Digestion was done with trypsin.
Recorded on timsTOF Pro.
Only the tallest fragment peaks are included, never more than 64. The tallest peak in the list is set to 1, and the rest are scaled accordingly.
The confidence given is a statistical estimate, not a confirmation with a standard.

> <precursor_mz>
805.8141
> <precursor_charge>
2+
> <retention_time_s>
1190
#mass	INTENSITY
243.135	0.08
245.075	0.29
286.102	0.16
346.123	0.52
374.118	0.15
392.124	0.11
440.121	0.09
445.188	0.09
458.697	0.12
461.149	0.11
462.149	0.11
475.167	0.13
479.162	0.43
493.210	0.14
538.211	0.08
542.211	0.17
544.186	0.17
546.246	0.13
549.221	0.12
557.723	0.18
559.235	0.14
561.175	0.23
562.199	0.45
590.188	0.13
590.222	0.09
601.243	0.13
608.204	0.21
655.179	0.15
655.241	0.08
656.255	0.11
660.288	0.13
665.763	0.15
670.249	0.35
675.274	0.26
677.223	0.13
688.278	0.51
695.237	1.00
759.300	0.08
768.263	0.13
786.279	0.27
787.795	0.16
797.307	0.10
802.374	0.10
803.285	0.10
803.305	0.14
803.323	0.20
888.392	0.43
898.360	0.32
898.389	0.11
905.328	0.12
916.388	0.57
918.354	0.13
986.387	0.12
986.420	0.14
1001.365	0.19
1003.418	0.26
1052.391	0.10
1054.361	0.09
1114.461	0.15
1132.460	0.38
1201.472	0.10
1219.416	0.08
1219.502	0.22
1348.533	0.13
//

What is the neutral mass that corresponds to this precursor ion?
(m/z − 1.00728) × 2 = 1609.614 Da.

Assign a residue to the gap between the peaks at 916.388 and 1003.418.
Observed difference: 87.030. Matching residue: serine (S). Residue mass: 87.032.

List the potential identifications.
* LESDNEDLSESEED, probability 0.99

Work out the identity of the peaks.
243.135 = b2+, 245.075 = y2-H2O+, 346.123 = int. ESE, 374.118 = y3-H2O+, 445.188 = b4+, 461.149 = y4-H2O+, 475.167 = int. ESEE, 479.162 = y4+, 542.211 = b5-NH3+, 559.235 = b5+, 590.188 = y5-H2O+, 608.204 = y5+, 660.288 = a6+, 677.223 = y6-H2O+, 688.278 = b6+, 695.237 = y6+, 786.279 = b7-NH3+, 797.307 = prec-NH3++, 803.305 = b7+, 888.392 = a8+, 905.328 = y8-H2O+, 916.388 = b8+, 986.387 = b9-NH3+, 1003.418 = b9+, 1052.391 = y9+, 1114.461 = b10-H2O+, 1132.460 = b10+, 1219.502 = b11+, 1348.533 = b12+

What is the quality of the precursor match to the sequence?
With a calculated m/z of 805.8130, the error comes to +1.3 ppm.

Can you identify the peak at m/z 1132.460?
The ion b10+ gives the peak at m/z 1132.460; it corresponds to the first 10 residues (LESDNEDLSE), charge 1+.